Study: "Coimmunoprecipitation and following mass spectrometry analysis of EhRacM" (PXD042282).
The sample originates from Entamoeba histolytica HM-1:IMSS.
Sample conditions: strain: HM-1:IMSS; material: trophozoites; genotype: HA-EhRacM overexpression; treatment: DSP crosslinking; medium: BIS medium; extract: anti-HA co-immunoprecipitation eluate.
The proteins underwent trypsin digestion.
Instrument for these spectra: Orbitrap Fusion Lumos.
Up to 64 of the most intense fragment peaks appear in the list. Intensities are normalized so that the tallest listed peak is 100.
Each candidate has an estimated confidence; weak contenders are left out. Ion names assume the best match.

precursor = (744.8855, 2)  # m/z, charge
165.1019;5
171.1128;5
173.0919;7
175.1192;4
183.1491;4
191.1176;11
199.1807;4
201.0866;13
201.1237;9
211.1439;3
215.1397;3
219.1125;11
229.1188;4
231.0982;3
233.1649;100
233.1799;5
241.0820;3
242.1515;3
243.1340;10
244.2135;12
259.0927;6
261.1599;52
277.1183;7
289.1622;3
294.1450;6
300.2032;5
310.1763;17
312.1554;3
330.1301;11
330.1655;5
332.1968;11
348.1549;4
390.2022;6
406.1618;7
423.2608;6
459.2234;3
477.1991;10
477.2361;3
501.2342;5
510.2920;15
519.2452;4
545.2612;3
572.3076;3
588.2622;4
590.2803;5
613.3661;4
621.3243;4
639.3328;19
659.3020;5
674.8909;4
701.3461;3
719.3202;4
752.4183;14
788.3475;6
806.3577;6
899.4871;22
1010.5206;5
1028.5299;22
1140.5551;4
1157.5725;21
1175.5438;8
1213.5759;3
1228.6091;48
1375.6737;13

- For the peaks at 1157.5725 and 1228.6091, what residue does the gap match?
  A difference of 71.0366 is observed; it matches alanine (A), residue mass 71.0371.

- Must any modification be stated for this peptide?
  Negative.

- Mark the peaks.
  173.09 (internal-AE-CO) | 191.12 (internal-FA-CO) | 201.09 (internal-AE) | 201.12 (internal-SI) | 215.14 (internal-IE-CO) | 219.11 (internal-FA) | 231.10 (internal-EE-CO) | 233.16 (a2) | 241.08 (internal-EE-H2O) | 243.13 (internal-IE) | 259.09 (internal-EE) | 261.16 (b2) | 277.12 (internal-EF) | 310.18 (y2) | 312.16 (internal-IES-H2O) | 330.13 (internal-AEE) | 330.17 (internal-IES) | 332.20 (b3) | 348.15 (internal-FAE) | 390.20 (internal-EFI) | 406.16 (internal-EEF) | 423.26 (y3) | 477.20 (internal-FAEE) | 477.24 (internal-FIES) | 510.29 (y4) | 519.25 (internal-EEFI) | 590.28 (b5) | 621.32 (y5-H2O) | 639.33 (y5) | 752.42 (y6) | 899.49 (y7) | 1010.52 (y8-H2O) | 1028.53 (y8) | 1140.56 (y9-NH3) | 1157.57 (y9) | 1228.61 (y10) | 1375.67 (y11)

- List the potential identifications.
  IFAEEFIESIYK
Match confidence: near certain, 99%
Other contenders: -

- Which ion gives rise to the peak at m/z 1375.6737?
  What appears at m/z 1375.6737 is y11, namely the last 11 residues (FAEEFIESIYK), charge 1+.

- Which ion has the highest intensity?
  m/z 233.1649 is a2: the first 2 residues (IF), charge 1+, minus CO.